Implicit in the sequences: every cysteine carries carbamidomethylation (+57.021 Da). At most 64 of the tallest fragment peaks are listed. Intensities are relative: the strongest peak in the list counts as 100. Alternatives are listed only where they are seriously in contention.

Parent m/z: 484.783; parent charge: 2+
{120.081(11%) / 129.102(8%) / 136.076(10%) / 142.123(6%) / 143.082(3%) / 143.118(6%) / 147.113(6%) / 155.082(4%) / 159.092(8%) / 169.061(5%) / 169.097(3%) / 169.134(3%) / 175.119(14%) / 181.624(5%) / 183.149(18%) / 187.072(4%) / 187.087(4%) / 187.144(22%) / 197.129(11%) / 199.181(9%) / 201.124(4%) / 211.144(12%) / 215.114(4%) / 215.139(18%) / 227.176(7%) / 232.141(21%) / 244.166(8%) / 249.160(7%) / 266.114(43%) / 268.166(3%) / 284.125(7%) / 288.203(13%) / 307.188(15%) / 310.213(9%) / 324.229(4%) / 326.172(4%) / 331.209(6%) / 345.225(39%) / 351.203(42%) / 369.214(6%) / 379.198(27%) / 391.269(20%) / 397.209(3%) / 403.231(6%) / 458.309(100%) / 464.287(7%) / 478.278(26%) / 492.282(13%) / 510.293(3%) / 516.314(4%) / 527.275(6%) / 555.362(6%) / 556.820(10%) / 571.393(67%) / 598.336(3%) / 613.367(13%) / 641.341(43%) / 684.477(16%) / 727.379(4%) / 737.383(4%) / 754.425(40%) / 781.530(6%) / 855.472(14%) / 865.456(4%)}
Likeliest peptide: LTLYFVGR (0.99)
Chemical formula: C47H73N11O11 | Calculated monoisotopic mass: 967.5491 Da | Matched intensity: 28% | Backbone bonds with an ion: 7 of 7 | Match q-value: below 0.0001 | Organism: Cricetulus griseus
Assignments:
imm. F: 120.081
imm. Y: 136.076
y1: 175.119
a2: 187.144
b2-H2O: 197.129
y2-NH3: 215.114
b2: 215.139
y2: 232.141
b3-H2O: 310.213
y3: 331.209
y4: 478.278
y5: 641.341
y6: 754.425
y7: 855.472
Probably mixed in: EGPLLILGR (2+), giving b2 187.072, b3 284.125, y3 345.225, b4 397.209, y4 458.309, b5 510.293, y5 571.393, y6 684.477, y7 781.530

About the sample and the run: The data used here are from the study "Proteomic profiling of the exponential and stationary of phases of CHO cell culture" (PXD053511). Biological source: Cricetulus griseus. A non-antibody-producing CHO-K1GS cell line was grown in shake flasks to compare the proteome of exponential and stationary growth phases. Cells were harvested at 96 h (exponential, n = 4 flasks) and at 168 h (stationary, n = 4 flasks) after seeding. Sample conditions: strain: CHO-K1GS (non-antibody producing); material: cell pellet; medium: CD FortiCHO with 4 mM L-glutamine; treatment: cycloheximide before harvest; dose: 100 µg/ml for 5 min; time: 96 h (exponential phase). Digestion protease: trypsin. Recorded with HCD fragmentation (instrument: Orbitrap Eclipse).